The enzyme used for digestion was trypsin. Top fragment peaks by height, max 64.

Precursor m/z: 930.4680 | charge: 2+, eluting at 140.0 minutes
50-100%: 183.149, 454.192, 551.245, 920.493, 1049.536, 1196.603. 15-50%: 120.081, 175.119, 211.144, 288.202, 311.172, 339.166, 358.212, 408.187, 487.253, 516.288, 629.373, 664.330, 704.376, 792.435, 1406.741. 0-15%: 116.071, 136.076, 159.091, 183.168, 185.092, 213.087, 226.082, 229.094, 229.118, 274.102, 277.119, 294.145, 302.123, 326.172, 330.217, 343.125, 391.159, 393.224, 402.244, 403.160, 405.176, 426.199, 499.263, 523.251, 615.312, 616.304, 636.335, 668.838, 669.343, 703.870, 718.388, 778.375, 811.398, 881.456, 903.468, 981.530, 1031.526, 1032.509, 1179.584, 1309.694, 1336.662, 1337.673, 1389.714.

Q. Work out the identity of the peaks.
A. [(175.119, "y1 +R"), (288.202, "y2 +L"), (402.244, "y3 +N"), (516.288, "y4 +N"), (629.373, "y5 +I"), (792.435, "y6 +Y"), (920.493, "y7 +Q"), (1049.536, "y8 +E"), (1196.603, "y9 +F"), (1309.694, "y10 +L"), (1406.741, "y11 +P"), (703.870, "y11^2"), (226.082, "b2 +(-17.03)-QN"), (339.166, "b3 +L"), (454.192, "b4 +D"), (551.245, "b5 +P"), (664.330, "b6 +L"), (811.398, "b7 +F"), (499.263, "y4-NH3"), (903.468, "y7-NH3"), (1031.526, "y8-H2O"), (1032.509, "y8-NH3"), (1179.584, "y9-NH3"), (1389.714, "y11-NH3"), (311.172, "a3"), (426.199, "a4"), (523.251, "a5"), (636.335, "a6"), (183.149, "int(PL-CO)"), (185.092, "int(DP-CO)"), (211.144, "int(PL)"), (213.087, "int(DP)"), (229.094, "int(NN)"), (229.118, "int(LD)"), (277.119, "int(FE)"), (326.172, "int(LDP)"), (358.212, "int(PLF)"), (405.176, "int(FEQ)"), (487.253, "int(PLFE)"), (615.312, "int(PLFEQ)"), (778.375, "int(PLFEQY)"), (120.081, "F immonium"), (136.076, "Y immonium"), (704.376, "y11^2 13C")]

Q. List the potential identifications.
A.
- (-17.03)-QNLDPLFEQYINNLR | 0.99

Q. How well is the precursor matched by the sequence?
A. Taking 930.4680 as the calculated m/z, the error equals 0.0 ppm.